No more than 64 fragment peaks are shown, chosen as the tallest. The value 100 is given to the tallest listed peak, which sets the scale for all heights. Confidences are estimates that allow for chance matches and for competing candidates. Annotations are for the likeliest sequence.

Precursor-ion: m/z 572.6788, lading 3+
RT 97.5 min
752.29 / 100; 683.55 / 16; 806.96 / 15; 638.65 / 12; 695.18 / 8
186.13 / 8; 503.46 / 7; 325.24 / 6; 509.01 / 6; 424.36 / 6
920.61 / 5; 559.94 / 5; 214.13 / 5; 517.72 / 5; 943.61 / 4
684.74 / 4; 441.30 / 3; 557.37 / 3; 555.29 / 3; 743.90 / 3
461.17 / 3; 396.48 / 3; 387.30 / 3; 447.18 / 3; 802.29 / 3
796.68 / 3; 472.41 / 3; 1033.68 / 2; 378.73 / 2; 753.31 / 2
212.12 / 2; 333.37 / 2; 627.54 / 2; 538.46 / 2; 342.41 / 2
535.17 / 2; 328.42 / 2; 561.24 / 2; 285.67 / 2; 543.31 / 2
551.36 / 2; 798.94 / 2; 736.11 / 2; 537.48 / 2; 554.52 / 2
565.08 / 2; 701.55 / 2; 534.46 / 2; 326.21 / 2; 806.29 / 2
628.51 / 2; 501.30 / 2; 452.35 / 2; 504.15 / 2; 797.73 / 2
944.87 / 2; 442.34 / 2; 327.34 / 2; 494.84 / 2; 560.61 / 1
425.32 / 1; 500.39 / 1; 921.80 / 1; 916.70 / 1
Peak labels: 186.13: a2; 214.13: b2; 387.30: b6++; 424.36: b4-NH3; 425.32: b4-NH3 isotope; 441.30: b4; 472.41: y8++; 638.65: y10++; 683.55: y6; 684.74: y6 isotope; 695.18: y11++; 752.29: y12++; 796.68: y7; 797.73: y7 isotope; 920.61: b7; 921.80: b7 isotope; 943.61: y8; 1033.68: b8
Putative IDs: {"NVNIFK[Carbamidomethyl]FIIPNIVK": "75%"}
Observed mass: 1715.015 Da

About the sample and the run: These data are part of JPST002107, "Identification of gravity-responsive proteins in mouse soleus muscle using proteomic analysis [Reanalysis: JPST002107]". The sample comes from Mus musculus. enzyme=trypsin. How were the spectra acquired? On LTQ Orbitrap Elite, using CID. Fragment m/z values are accurate only to about 0.5.